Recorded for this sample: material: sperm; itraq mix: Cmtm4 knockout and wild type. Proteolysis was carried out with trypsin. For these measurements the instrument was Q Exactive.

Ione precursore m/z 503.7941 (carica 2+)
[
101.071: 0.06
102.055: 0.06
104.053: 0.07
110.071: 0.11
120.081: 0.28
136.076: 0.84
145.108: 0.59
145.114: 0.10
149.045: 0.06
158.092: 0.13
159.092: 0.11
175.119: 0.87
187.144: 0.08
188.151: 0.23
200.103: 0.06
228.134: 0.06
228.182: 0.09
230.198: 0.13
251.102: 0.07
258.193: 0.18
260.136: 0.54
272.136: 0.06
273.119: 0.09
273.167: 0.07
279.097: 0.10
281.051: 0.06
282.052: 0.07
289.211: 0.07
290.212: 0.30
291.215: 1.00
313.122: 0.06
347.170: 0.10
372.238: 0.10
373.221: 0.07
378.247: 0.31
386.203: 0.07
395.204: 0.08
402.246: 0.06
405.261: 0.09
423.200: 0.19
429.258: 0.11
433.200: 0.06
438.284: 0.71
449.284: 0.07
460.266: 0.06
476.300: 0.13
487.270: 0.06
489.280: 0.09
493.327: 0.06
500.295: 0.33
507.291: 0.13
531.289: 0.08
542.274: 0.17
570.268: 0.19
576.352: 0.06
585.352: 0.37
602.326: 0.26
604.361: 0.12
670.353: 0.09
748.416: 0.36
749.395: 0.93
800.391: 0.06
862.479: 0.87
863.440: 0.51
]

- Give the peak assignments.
  y1+ +R at 175.12, y4+ +QLD at 531.29, y5+ +A at 602.33, y6+ +F at 749.40, b1+ +(itraq4)-I at 258.19, b2+ +F at 405.26, b3+ +A at 476.30, b4+ +Q at 604.36, y1-NH3+ at 158.09, y2-H2O+ at 272.14, y2-NH3+ at 273.12, y3-NH3+ at 386.20, a1+ at 230.20, internal FAQ at 347.17, imm(Q) at 101.07, imm(F) at 120.08, whole tag at 145.11

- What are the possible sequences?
  (itraq4)-IFAQLDR, 98%

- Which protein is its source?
  Lambda-crystallin homolog (Cryl1, Q99KP3), residues 105 to 111.

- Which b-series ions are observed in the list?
  b1, b2, b3 and b4.

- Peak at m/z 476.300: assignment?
  The ion observed at m/z 476.300 is b3+. It represents the first 3 residues (IFA), charge 1+.